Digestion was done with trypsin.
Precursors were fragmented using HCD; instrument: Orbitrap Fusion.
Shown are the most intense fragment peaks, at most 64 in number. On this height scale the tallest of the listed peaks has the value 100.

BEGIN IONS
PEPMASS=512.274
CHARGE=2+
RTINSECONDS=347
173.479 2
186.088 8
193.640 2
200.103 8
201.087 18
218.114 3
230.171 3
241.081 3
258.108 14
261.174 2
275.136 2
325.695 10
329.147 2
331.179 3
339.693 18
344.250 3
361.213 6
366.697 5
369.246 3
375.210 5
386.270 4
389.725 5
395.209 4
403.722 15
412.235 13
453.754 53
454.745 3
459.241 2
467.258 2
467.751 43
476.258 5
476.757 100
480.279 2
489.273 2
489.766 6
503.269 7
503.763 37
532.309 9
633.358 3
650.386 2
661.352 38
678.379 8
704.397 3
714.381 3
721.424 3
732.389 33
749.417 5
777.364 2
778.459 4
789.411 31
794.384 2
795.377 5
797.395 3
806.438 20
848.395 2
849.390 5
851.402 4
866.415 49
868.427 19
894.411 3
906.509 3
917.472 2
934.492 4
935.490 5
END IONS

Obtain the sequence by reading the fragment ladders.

With m/z 512.274 and charge 2+, the precursor has a neutral mass of 1022.533 Da.

Reading the b ions from the N-terminus, with a proton (1.007) as the start:
b1 386.270: +385.263 = R with the terminal +229.16
b3 678.379: +292.109 = maybe E + Y; order not shown
b4 749.417: +71.038 = A
b5 806.438: +57.021 = G
b6 934.492: +128.054 = Q
From the last b ion to the whole peptide (MH+ - H2O): 71.04 = A

Partial sequence: [TMT6plex]-R<gap 292.109>AGQA.

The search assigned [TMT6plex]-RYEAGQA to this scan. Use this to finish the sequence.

292.109: YE, 292.106 by calculation
The peptide's calculated mass is 1022.535 Da.

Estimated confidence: 0.98
Fragment ions:
m/z 186.088: internal GQ
m/z 200.103: y2-18
m/z 201.087: y2-17
m/z 218.114: y2
m/z 230.171: whole tag
m/z 258.108: y3-17
m/z 275.136: y3
m/z 329.147: y4-17
m/z 366.697: b4-17^2
m/z 375.210: b4^2
m/z 386.270: b1
m/z 395.209: b5-17^2
m/z 403.722: b5^2
m/z 459.241: b6-17^2
m/z 467.751: b6^2
m/z 503.269: p-18^2
m/z 503.763: p-17^2
m/z 532.309: b2-17
m/z 650.386: a3
m/z 661.352: b3-17
m/z 678.379: b3
m/z 721.424: a4
m/z 732.389: b4-17
m/z 749.417: b4
m/z 789.411: b5-17
m/z 806.438: b5
m/z 917.472: b6-17
m/z 934.492: b6